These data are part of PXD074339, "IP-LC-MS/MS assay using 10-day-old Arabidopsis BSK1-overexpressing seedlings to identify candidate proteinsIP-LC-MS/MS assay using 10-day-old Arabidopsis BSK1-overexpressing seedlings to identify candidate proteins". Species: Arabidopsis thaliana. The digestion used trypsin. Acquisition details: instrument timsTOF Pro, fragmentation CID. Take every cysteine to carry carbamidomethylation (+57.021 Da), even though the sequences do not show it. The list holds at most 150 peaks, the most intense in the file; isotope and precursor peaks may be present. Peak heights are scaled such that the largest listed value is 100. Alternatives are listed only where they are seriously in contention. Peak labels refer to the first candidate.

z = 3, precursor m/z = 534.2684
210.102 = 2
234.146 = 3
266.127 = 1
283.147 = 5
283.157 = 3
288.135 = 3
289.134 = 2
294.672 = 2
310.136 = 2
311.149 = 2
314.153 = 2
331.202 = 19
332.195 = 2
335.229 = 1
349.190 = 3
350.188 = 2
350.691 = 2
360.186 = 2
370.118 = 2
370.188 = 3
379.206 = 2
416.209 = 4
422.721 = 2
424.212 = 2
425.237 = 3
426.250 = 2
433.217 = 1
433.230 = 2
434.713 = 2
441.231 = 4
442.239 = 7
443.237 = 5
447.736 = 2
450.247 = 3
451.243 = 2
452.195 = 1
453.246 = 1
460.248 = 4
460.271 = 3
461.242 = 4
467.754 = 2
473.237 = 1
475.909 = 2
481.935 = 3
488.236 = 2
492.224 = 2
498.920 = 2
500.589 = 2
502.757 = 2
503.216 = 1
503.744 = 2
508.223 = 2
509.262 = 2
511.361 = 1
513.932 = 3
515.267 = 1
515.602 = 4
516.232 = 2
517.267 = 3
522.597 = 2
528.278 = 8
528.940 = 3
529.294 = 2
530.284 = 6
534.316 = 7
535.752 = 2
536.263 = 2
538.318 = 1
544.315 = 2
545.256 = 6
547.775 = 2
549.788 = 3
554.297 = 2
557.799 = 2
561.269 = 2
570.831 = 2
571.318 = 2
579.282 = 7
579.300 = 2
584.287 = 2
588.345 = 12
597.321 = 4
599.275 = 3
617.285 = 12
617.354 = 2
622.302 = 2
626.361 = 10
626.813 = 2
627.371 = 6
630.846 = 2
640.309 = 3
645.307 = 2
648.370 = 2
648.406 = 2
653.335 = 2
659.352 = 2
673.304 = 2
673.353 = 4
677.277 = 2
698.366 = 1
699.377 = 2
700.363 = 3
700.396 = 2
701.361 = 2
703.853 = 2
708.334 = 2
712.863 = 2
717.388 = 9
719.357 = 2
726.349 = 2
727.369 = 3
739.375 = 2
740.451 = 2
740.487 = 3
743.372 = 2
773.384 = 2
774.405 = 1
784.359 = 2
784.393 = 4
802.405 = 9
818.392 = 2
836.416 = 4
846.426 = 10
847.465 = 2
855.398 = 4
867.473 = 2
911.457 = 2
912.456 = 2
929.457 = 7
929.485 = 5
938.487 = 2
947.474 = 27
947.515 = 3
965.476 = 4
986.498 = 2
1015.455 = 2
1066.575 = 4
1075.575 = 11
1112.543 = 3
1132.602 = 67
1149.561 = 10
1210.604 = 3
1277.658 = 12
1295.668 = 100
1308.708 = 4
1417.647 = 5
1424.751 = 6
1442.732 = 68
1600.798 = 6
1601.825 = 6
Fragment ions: 234.146 y2+; 331.202 y3+; 460.248 y4+; 588.345 y5+; 294.672 y5++; 717.388 y6+; 846.426 y7+; 947.474 y8+; 1075.575 y9+; 1132.602 y10+; 1295.668 y11+; 1442.732 y12+; 515.267 y13+++; 442.239 y4-H2O+; 571.318 y5-NH3+; 699.377 y6-H2O+; 700.363 y6-NH3+; 350.188 y6-H2O++; 350.691 y6-NH3++; 929.457 y8-H2O+; 529.294 y9-H2O++; 557.799 y10-H2O++; 1277.658 y11-H2O+; 712.863 y12-H2O++; 288.135 b3-H2O+; 508.223 b5-H2O+; 626.813 b11-H2O++; 528.278 precursor-H2O+++; 1600.798 precursor+; 349.190 YGK internal; 701.361 y6-NH3+ 13C
ID: GTFYGKTEEKEPSK
Assignment confidence: near certain, 99%
Other contenders: none
Molecular formula: C71H109N17O25 | Precursor mass error: +3.3 ppm | Bond coverage: 12 of 13 | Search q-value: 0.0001 | From protein: Ribulose bisphosphate carboxylase/oxygenase activase, chloroplastic (At2g39730, A0A178VW63) | Protein's organism: Arabidopsis thaliana | Measured neutral mass: 1599.783 Da | Order taken from the database: S13-K14